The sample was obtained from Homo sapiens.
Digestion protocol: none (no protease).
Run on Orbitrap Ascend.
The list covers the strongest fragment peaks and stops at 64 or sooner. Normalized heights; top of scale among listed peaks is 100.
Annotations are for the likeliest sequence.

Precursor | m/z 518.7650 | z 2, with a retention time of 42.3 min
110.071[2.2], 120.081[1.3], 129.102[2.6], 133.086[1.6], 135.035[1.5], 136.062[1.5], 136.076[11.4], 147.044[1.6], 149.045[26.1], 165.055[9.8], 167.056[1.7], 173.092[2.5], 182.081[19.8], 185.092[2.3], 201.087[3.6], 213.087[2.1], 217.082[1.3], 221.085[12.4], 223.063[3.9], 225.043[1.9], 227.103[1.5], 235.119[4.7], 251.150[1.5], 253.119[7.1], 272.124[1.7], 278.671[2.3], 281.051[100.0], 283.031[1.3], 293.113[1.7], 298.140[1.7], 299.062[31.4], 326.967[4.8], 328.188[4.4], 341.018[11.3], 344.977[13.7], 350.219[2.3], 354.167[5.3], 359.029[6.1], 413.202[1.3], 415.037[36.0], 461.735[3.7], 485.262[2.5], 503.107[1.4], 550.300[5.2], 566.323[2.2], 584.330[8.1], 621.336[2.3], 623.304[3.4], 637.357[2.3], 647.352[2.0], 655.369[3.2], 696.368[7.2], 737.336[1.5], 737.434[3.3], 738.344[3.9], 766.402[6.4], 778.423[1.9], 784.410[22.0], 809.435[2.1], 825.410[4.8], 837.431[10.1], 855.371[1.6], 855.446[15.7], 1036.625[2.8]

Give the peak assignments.
784.410 b7
182.081 y1
855.446 b8
136.076 imm Y
837.431 b8-H2O
584.330 b5
253.119 y2
766.402 b7-H2O
354.167 b3-H2O
235.119 b2
328.188 b6++
655.369 b6
485.262 b4
637.357 b6-H2O
350.219 int(HLV)
566.323 b5-H2O
110.071 imm H
647.352 int(PHLVAE)
272.124 int(AEA)

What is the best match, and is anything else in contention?
- HPHLVAEAY | almost certain

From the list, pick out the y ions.
y1 and y2.

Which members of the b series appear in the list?
b2, b4, b5, b6, b7 and b8.

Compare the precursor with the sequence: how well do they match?
The deviation from the calculated m/z of 518.7642 is +1.6 ppm.

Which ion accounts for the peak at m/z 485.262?
The peak at m/z 485.262 comes from b4, that is, the first 4 residues (HPHL), charge 1+.